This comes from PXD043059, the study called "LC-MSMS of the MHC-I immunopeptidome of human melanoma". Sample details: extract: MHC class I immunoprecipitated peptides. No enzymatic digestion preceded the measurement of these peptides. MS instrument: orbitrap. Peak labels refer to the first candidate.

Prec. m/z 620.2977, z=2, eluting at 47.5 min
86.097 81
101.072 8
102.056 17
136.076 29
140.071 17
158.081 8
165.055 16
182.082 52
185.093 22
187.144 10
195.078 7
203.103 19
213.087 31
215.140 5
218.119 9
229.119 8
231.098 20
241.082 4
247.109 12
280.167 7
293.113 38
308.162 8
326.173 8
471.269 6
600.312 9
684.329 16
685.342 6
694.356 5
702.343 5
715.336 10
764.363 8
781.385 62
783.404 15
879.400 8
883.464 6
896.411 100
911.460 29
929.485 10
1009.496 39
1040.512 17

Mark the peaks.
y1 +Y 182.08
y5 694.36
y6 +S 781.39
y7 +D 896.41
y8 +I 1009.50
b2 +ET 231.10
b6 702.34
y2-H2O 293.11
y6-NH3 764.36
b2-H2O 213.09
b3-H2O 326.17
b6-H2O 684.33
b7-H2O 783.40
b8-H2O 911.46
b9-H2O 1040.51
a1 102.06
a2 203.10
TI-CO internal 187.14
TI internal 215.14
ID internal 229.12
SRVQ internal 471.27
imm(L/I) 86.10
imm(Q) 101.07
imm(Y) 136.08

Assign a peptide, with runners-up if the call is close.
ETIDSRVQEY, probability 99%

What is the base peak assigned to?
Peak at m/z 896.411, assigned y7: the last 7 residues (DSRVQEY), charge 1+.